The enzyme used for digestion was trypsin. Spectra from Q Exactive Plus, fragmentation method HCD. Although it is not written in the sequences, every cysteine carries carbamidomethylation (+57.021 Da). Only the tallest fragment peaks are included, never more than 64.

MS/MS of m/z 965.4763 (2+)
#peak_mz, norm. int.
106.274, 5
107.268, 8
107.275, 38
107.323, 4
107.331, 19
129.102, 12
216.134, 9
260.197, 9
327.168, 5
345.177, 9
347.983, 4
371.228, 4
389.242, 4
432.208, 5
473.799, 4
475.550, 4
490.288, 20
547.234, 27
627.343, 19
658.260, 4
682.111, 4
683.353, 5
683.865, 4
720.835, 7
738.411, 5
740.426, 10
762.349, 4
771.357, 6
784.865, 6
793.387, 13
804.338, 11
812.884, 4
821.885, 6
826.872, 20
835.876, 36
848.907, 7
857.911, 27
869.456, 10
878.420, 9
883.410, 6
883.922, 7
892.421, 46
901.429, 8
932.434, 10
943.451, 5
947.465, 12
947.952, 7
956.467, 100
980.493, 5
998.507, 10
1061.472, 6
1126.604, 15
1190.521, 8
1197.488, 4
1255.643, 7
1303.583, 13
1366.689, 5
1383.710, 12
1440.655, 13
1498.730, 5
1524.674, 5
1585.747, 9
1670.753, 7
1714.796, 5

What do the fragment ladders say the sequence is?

For the precursor at m/z 965.4763 in charge state 2+, the neutral mass is 1928.938 Da.

y ions read from the C-terminal end; the starting point is water plus a proton (19.018):
y2 260.197: +241.179 = a gap that fits K + L/I (order open)
y3 389.242: +129.045 = E
y4 490.288: +101.046 = T
y5 627.343: +137.055 = H
y6 740.426: +113.083 = L/I
y7 869.456: +129.030 = E
y8 998.507: +129.051 = E
y9 1126.604: +128.097 = K
y10 1255.643: +129.039 = E
y11 1383.710: +128.067 = Q
y12 1498.730: +115.020 = D
y13 1585.747: +87.017 = S
y14 1714.796: +129.049 = E
Intact peptide (MH+) less the final y ion: 215.15 = a gap, not read here

Stepping through the b ions from the N-terminus, beginning from a proton (1.007):
b2 216.134: +215.127 = a gap that fits K + S (order open)
b3 345.177: +129.043 = E
b4 432.208: +87.031 = S
b5 547.234: +115.026 = D
b7 804.338: +257.104 = a gap that fits A + W, or E + Q (order open)
b8 932.434: +128.096 = K
b9 1061.472: +129.038 = E
b10 1190.521: +129.049 = E
b12 1440.655: +250.134 = a gap that fits H + L/I (order open)
b14 1670.753: +230.098 = a gap that fits E + T, or M + V (order open)
From the last b ion up to MH+ less water: 241.18 = a gap that fits K + L/I (order open)

So far the sequence reads [gap 215.127]ESDQEKEELHTE[gap 241.179], with masses in place of the unread parts. L stands for leucine or isoleucine, which have the same mass.

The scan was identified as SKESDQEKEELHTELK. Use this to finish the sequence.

Gap 215.127 -> SK (215.127)
Gap 241.179 -> LK (241.179)
Peptide mass: 1928.933 Da (calculated).

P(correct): 0.99
Matched peaks:
ion	m/z
y2	260.197
y3	389.242
y4	490.288
y5	627.343
y6	740.426
y7	869.456
y8	998.507
y9	1126.604
y10	1255.643
y11	1383.710
y12	1498.730
y13	1585.747
y13^2	793.387
y14	1714.796
y14^2	857.911
b2	216.134
b3	345.177
b4	432.208
b5	547.234
b7	804.338
b8	932.434
b9	1061.472
b10	1190.521
b11	1303.583
b12	1440.655
b12^2	720.835
b13^2	771.357
b14	1670.753
b14^2	835.876
b15^2	892.421
y1-18	129.102
y3-18	371.228
y8-18	980.493
y11-17	1366.689
y11-18^2	683.353
y13-17^2	784.865
y14-18^2	848.907
b3-18	327.168
b6-17	658.260
b13-17	1524.674
b13-18^2	762.349
b14-18^2	826.872
b15-18^2	883.410
b15-17^2	883.922
precursor-18^2	956.467